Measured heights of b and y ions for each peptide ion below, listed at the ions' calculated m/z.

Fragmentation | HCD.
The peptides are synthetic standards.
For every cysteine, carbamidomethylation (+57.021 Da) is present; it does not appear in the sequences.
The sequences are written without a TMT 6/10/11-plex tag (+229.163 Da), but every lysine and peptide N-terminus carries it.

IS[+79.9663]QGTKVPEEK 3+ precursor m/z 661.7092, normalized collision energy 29
mass=343.254, height=28 b(1); mass=366.210, height=4 y(4)²⁺; mass=376.276, height=35 y(1); mass=505.318, height=16 y(2); mass=510.253, height=9 b(2); mass=577.323, height=22 b(6)²⁺; mass=594.374, height=14 y(6)²⁺; mass=626.857, height=96 b(7)²⁺; mass=634.361, height=10 y(3); mass=644.897, height=11 y(7)²⁺;
mass=673.408, height=27 y(8)²⁺; mass=731.414, height=100 y(4); mass=737.438, height=34 y(9)²⁺; mass=739.905, height=4 b(9)²⁺; mass=830.482, height=14 y(5)

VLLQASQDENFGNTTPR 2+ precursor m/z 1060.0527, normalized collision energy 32
mass=175.119, height=5 y(1); mass=272.172, height=23 y(2); mass=329.239, height=100 b(1); mass=373.219, height=11 y(3); mass=442.323, height=90 b(2); mass=474.267, height=7 y(4); mass=555.407, height=70 b(3); mass=588.310, height=4 y(5); mass=645.331, height=11 y(6); mass=683.465, height=59 b(4);
mass=754.502, height=32 b(5); mass=792.400, height=8 y(7); mass=841.534, height=12 b(6); mass=906.443, height=18 y(8); mass=969.593, height=7 b(7); mass=1035.485, height=35 y(9); mass=1084.620, height=22 b(8); mass=1150.512, height=8 y(10); mass=1213.663, height=6 b(9); mass=1278.571, height=5 y(11);
mass=1327.706, height=4 b(10); mass=1365.603, height=16 y(12); mass=1436.640, height=13 y(13); mass=1474.774, height=2 b(11); mass=1564.699, height=6 y(14); mass=1677.783, height=4 y(15); mass=1790.867, height=5 y(16)

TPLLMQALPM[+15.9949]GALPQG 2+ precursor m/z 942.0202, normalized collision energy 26
mass=204.098, height=5 y(2); mass=301.151, height=100 y(3); mass=331.218, height=1 b(1); mass=414.235, height=8 y(4); mass=541.355, height=1 b(3); mass=654.439, height=2 b(4); mass=785.479, height=3 b(5); mass=786.381, height=19 y(8); mass=899.466, height=2 y(9); mass=913.538, height=6 b(6);
mass=984.575, height=12 b(7); mass=1097.659, height=66 b(8); mass=1341.747, height=2 b(10); mass=1469.806, height=6 b(12); mass=1582.890, height=27 b(13)

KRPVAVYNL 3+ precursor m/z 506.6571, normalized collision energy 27
mass=132.102, height=20 y(1); mass=246.145, height=17 y(2); mass=409.208, height=4 y(3); mass=470.329, height=1 b(4)²⁺; mass=505.847, height=8 b(5)²⁺; mass=555.382, height=41 b(6)²⁺; mass=636.913, height=81 b(7)²⁺; mass=693.935, height=100 b(8)²⁺

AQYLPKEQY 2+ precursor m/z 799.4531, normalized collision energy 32
mass=301.207, height=24 b(1); mass=429.266, height=34 b(2); mass=580.366, height=10 b(6)²⁺; mass=592.329, height=51 b(3); mass=644.887, height=20 b(7)²⁺; mass=705.413, height=62 b(4); mass=708.916, height=15 b(8)²⁺; mass=796.440, height=5 y(4); mass=893.493, height=100 y(5); mass=1006.577, height=19 y(6);
mass=1169.640, height=11 y(7); mass=1297.699, height=9 y(8)

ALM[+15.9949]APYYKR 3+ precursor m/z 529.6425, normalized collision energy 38
mass=175.119, height=100 y(1); mass=266.692, height=5 y(2)²⁺; mass=301.207, height=49 b(1); mass=348.224, height=7 y(3)²⁺; mass=414.291, height=62 b(2); mass=478.282, height=55 y(5)²⁺; mass=513.800, height=45 y(6)²⁺; mass=561.327, height=30 b(3); mass=632.364, height=39 b(4); mass=643.860, height=8 y(8)²⁺;
mass=706.904, height=12 b(8)²⁺; mass=858.503, height=9 y(4); mass=955.556, height=34 y(5); mass=1026.593, height=11 y(6)

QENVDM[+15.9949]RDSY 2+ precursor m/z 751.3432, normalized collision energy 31
mass=182.081, height=1 y(1); mass=269.113, height=2 y(2); mass=358.229, height=7 b(1); mass=487.271, height=7 b(2); mass=540.241, height=2 y(4); mass=559.777, height=1 b(7)²⁺; mass=601.314, height=6 b(3); mass=617.290, height=9 b(8)²⁺; mass=660.806, height=3 b(9)²⁺; mass=687.277, height=31 y(5);
mass=700.383, height=10 b(4); mass=815.410, height=100 b(5); mass=1015.415, height=3 y(8); mass=1144.458, height=3 y(9)

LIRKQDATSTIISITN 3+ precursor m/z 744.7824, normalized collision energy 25
mass=133.061, height=23 y(1); mass=234.108, height=100 y(2); mass=347.193, height=9 y(3); mass=434.225, height=5 y(4); mass=547.309, height=4 y(5); mass=606.895, height=28 b(6)²⁺; mass=736.453, height=9 b(9)²⁺; mass=786.977, height=11 b(10)²⁺; mass=843.519, height=49 b(11)²⁺; mass=900.061, height=68 b(12)²⁺;
mass=943.577, height=84 b(13)²⁺; mass=1000.119, height=45 b(14)²⁺; mass=1050.643, height=19 b(15)²⁺

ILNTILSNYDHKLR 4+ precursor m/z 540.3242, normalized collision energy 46
mass=175.119, height=30 y(1); mass=288.203, height=6 y(2); mass=323.234, height=2 y(3)²⁺; mass=343.254, height=78 b(1); mass=391.764, height=61 y(4)²⁺; mass=449.277, height=5 y(5)²⁺; mass=456.338, height=67 b(2); mass=530.809, height=7 y(6)²⁺; mass=570.381, height=100 b(3); mass=587.830, height=10 y(7)²⁺;
mass=631.346, height=27 y(8)²⁺; mass=645.461, height=5 y(3); mass=671.429, height=64 b(4); mass=687.888, height=26 y(9)²⁺; mass=744.430, height=2 y(10)²⁺; mass=782.520, height=8 y(4); mass=784.513, height=6 b(5); mass=897.547, height=4 y(5); mass=1060.610, height=3 y(6); mass=1174.653, height=1 y(7);
mass=1261.685, height=2 y(8)